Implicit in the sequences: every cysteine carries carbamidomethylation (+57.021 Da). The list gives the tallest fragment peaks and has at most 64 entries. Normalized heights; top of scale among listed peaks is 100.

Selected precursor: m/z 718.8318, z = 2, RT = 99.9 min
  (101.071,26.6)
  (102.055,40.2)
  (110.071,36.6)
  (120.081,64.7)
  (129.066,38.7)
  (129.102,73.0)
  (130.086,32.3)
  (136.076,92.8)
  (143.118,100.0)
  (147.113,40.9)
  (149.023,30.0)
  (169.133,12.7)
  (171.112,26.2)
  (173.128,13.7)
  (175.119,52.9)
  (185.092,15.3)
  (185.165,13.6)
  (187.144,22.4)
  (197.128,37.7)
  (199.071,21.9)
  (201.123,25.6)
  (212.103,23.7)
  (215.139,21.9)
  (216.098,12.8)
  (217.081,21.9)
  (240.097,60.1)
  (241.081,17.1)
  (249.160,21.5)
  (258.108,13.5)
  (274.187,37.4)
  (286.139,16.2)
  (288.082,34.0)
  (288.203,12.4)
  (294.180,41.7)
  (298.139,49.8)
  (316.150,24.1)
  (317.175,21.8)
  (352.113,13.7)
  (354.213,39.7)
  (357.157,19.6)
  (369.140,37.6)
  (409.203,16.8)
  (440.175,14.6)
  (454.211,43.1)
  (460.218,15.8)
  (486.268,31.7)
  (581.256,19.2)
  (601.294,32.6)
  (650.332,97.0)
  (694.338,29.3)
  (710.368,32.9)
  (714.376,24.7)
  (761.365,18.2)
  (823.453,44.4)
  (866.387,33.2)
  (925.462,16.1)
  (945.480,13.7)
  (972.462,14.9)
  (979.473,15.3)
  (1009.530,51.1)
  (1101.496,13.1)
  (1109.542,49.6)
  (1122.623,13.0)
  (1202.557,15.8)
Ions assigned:
ion	m/z
y1 +K	147.11
y2 +F	294.18
y3 +D	409.20
y5 +GD	581.26
y6 +L	694.34
y8 +GD	866.39
y9 +L	979.47
b2 +EQ	258.11
y1-18	129.10
y1-17	130.09
b2-18	240.10
b2-17	241.08
b3-18	369.14
b4-18	440.18
a1	102.06
int. LGD	286.14
int. GDD	288.08
immonium Q	101.07
immonium F	120.08
Potential peptides:
1. EQEALGDLGDDFK - 0.99
PTMs: none; Theoretical neutral mass: 1435.6467 Da; Share of listed intensity explained: 31%; Protein match: Clathrin light chain (G4VKR5); Species: Schistosoma mansoni; Precursor neutral mass: 1435.649 Da; Order not fixed by the main ion series: E1-Q2, E3-A4, G6-D7, G9-D10
Another precursor seems to contribute: LTNPSFQPVCFK (2+), giving b2 215.14, y3 454.21, y5 650.33, y7 925.46, y9 1109.54

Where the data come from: The sample material stems from Schistosoma mansoni. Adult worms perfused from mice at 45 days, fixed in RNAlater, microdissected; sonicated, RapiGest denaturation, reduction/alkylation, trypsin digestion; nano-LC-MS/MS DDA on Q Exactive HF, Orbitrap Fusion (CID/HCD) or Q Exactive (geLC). Sample details: material: male posterior third (back end); time: adult, 45 days after mouse infection; sex: male. Protease: trypsin.